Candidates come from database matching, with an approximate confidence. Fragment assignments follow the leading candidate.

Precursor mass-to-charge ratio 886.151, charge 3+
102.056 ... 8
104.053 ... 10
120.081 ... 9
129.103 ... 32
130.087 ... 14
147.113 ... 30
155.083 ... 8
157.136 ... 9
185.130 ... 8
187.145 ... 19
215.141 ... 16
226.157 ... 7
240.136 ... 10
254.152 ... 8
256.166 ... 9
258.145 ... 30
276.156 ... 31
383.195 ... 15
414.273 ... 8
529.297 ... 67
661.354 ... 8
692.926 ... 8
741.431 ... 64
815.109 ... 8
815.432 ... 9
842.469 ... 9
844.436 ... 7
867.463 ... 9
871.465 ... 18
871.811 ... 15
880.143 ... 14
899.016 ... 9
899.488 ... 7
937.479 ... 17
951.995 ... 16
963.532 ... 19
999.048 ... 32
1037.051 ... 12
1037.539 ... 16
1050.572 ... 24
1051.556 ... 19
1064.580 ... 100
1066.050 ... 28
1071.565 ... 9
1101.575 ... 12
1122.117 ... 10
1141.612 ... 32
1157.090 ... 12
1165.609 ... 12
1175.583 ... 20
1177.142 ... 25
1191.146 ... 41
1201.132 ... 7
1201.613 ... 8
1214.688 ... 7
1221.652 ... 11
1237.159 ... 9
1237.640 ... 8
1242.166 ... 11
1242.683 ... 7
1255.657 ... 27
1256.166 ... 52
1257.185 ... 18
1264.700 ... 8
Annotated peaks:
imm(E)	102.06
imm(M)	104.05
y1-H2O	129.10
y1-NH3	130.09
y1	147.11
int PG	155.08
int AL-CO	157.14
int AL	185.13
a2	187.15
b2	215.14
int PGV	254.15
y2-H2O	258.15
y2	276.16
int PGVE	383.20
y5	529.30
b14 2+	741.43
b16 2+	842.47
precursor-H2O 3+	880.14
b17 2+	899.02
y17 2+	937.48
b18 2+	963.53
b19 2+	999.05
b20 2+	1064.58
b22 2+	1141.61
y11	1175.58
b23 2+	1191.15
y23 2+	1221.65
b24 2+	1255.66
b24 2+ isotope	1256.17
Likeliest peptide: TIIGIIGDRTRLGDMALEAMPGVEK (90%)
Chemical formula: C114H198N32O36S2
Calculated monoisotopic mass: 2655.4088 Da
Bond coverage: 11 of 24
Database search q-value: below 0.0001

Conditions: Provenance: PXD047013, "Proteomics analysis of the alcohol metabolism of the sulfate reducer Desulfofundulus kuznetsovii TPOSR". This one is from Desulfofundulus sp. TPOSR. Sample details: strain: TPOSR (DSM 110707); genome: GCF_011393055.1; material: cells; treatment: lactate (20 mM) as electron donor; time: mid-exponential phase. Protease: trypsin. Fragment spectra were generated by HCD and measured on Orbitrap Exploris 480.